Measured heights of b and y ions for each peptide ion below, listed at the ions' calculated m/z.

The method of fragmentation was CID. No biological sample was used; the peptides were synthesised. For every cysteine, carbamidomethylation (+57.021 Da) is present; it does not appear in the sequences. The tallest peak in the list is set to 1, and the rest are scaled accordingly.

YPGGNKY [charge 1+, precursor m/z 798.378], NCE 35
<pre>
261.123|0.01 <b2>
310.176|0.04 <y2>
318.145|0.02 <b3>
375.166|0.06 <b4>
424.219|0.03 <y3>
481.241|0.10 <y4>
489.209|0.22 <b5>
538.262|0.33 <y5>
617.304|1.00 <b6>
635.315|0.30 <y6>
</pre>

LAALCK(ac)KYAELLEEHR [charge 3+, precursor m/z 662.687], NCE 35
<pre>
221.114|0.02 <y3++>
256.166|0.12 <b3>
285.635|0.02 <y4++>
312.178|0.24 <y2>
342.177|0.11 <y5++>
369.250|0.07 <b4>
398.719|0.17 <y6++>
414.244|0.09 <b7++>
441.220|0.21 <y3>
463.241|0.10 <y7++>
495.776|0.09 <b8++>
498.759|0.09 <y8++>
529.280|0.13 <b5>
531.294|0.22 <b9++>
570.263|0.72 <y4>
580.291|0.19 <y9++>
595.816|0.63 <b10++>
644.338|0.70 <y10++>
652.358|0.19 <b11++>
683.347|0.79 <y5>
699.386|0.03 <b6>
708.900|0.09 <b12++>
729.391|0.20 <y11++>
773.421|0.06 <b13++>
796.431|0.50 <y6>
809.406|0.59 <y12++>
827.481|0.25 <b7>
837.942|0.10 <b14++>
865.948|0.46 <y13++>
901.467|1.00 <y14++>
906.472|0.23 <b15++>
925.474|0.38 <y7>
936.985|0.17 <y15++>
990.544|0.13 <b8>
996.511|0.12 <y8>
1061.581|0.12 <b9>
1159.574|0.06 <y9>
1190.624|0.14 <b10>
1303.708|0.04 <b11>
</pre>

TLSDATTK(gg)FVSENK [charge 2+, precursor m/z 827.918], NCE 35
<pre>
261.156|0.13 <y2>
302.171|0.01 <b3>
390.198|0.07 <y3>
417.198|0.05 <b4>
477.230|0.85 <y4>
488.235|0.05 <b5>
533.780|0.02 <y8++>
576.299|0.30 <y5>
584.304|0.05 <y9++>
589.283|0.03 <b6>
589.806|0.05 <b10++>
619.822|0.10 <y10++>
677.336|0.14 <y11++>
690.330|0.06 <b7>
697.844|0.01 <b12++>
720.852|1.00 <y12++>
723.367|0.65 <y6>
754.865|0.03 <b13++>
777.394|0.06 <y13++>
932.468|0.26 <b8>
965.505|0.35 <y7>
1066.553|0.40 <y8>
1079.537|0.15 <b9>
1167.600|0.46 <y9>
1178.605|0.57 <b10>
1238.638|0.23 <y10>
1265.637|0.10 <b11>
1353.664|0.08 <y11>
1394.680|0.12 <b12>
1440.697|0.20 <y12>
1508.723|0.07 <b13>
</pre>

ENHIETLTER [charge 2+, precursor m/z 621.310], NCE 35
<pre>
244.093|0.01 <b2>
304.162|0.04 <y2>
312.143|0.02 <b5++>
362.667|0.25 <b6++>
381.152|0.21 <b3>
405.209|0.13 <y3>
419.209|0.02 <b7++>
431.237|0.04 <y7++>
469.733|0.02 <b8++>
494.236|0.19 <b4>
499.767|0.95 <y8++>
518.293|0.09 <y4>
534.254|0.02 <b9++>
556.788|0.18 <y9++>
724.326|0.03 <b6>
748.384|1.00 <y6>
837.410|0.06 <b7>
861.468|0.61 <y7>
938.458|0.02 <b8>
998.527|0.08 <y8>
1067.500|0.04 <b9>
</pre>

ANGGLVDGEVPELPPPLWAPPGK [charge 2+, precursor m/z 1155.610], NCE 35
<pre>
398.240|0.08 <y4>
469.277|0.02 <y5>
627.310|0.03 <b7>
655.356|0.01 <y6>
813.374|0.05 <b9>
842.459|0.01 <y16++>
865.493|0.02 <y8>
912.442|0.18 <b10>
962.546|0.04 <y9>
1009.495|0.02 <b11>
1034.559|0.02 <y20++>
1059.599|0.78 <y10>
1063.070|0.02 <y21++>
1120.092|0.03 <y22++>
1138.537|0.05 <b12>
1172.683|0.04 <y11>
1251.622|0.34 <b13>
1301.725|0.03 <y12>
1348.674|0.01 <b14>
1398.778|1.00 <y13>
1497.846|0.14 <y14>
1626.889|0.01 <y15>
1655.864|0.01 <b17>
1683.911|0.04 <y16>
1798.937|0.04 <y17>
1841.943|0.04 <b18>
1898.006|0.01 <y18>
1912.980|0.16 <b19>
</pre>

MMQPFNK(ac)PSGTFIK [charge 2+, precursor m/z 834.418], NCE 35
<pre>
260.197|0.01 <y2>
263.088|0.02 <b2>
391.147|0.15 <b3>
407.265|0.03 <y3>
508.313|0.01 <y4>
517.287|0.01 <y9++>
565.334|0.03 <y5>
590.822|0.01 <y10++>
635.268|0.03 <b5>
639.348|0.45 <y11++>
652.366|0.01 <y6>
703.377|0.20 <y12++>
749.419|0.63 <y7>
768.898|0.03 <y13++>
919.525|0.36 <y8>
1033.568|0.11 <y9>
1103.501|0.02 <b9>
1180.636|0.03 <y10>
1261.570|0.02 <b11>
1277.689|1.00 <y11>
1405.747|0.02 <y12>
1408.639|0.02 <b12>
1521.723|0.04 <b13>
</pre>

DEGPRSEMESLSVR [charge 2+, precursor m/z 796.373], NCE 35
<pre>
519.250|0.02 <y9++>
555.252|0.01 <b5>
561.336|0.10 <y5>
645.827|0.03 <y11++>
674.338|0.62 <y12++>
690.378|0.02 <y6>
738.859|1.00 <y13++>
771.327|0.03 <b7>
821.419|0.05 <y7>
902.367|0.01 <b8>
950.461|0.02 <y8>
1031.410|0.06 <b9>
1037.493|0.06 <y9>
1231.526|0.02 <b11>
1318.558|0.01 <b12>
1417.626|0.03 <b13>
</pre>

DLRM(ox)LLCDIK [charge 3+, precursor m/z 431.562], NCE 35
<pre>
147.113|0.02 <y1>
229.118|0.05 <b2>
260.197|0.22 <y2>
266.631|0.03 <b4++>
268.131|0.04 <y4++>
323.173|0.19 <b5++>
324.673|0.04 <y5++>
375.224|0.04 <y3>
379.715|0.60 <b6++>
381.215|0.03 <y6++>
385.219|0.02 <b3>
459.730|0.05 <b7++>
517.244|0.35 <b8++>
532.783|0.35 <y8++>
535.254|1.00 <y4>
573.786|0.01 <b9++>
645.339|0.26 <b5>
648.339|0.18 <y5>
758.423|0.08 <b6>
761.423|0.02 <y6>
</pre>

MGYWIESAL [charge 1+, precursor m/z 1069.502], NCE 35
<pre>
352.133|0.01 <b3>
532.298|0.05 <y5>
538.212|0.08 <b4>
651.296|0.22 <b5>
718.377|0.06 <y6>
780.339|0.30 <b6>
867.371|0.19 <b7>
881.440|0.01 <y7>
938.462|1.00 <y8>
</pre>

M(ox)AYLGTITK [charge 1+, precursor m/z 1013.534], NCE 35
<pre>
361.245|0.09 <y3>
382.143|0.41 <b3>
462.292|0.23 <y4>
495.227|0.18 <b4>
519.314|0.77 <y5>
552.249|0.18 <b5>
632.398|1.00 <y6>
653.296|0.30 <b6>
766.380|0.43 <b7>
795.461|0.73 <y7>
866.498|0.09 <y8>
867.428|0.25 <b8>
</pre>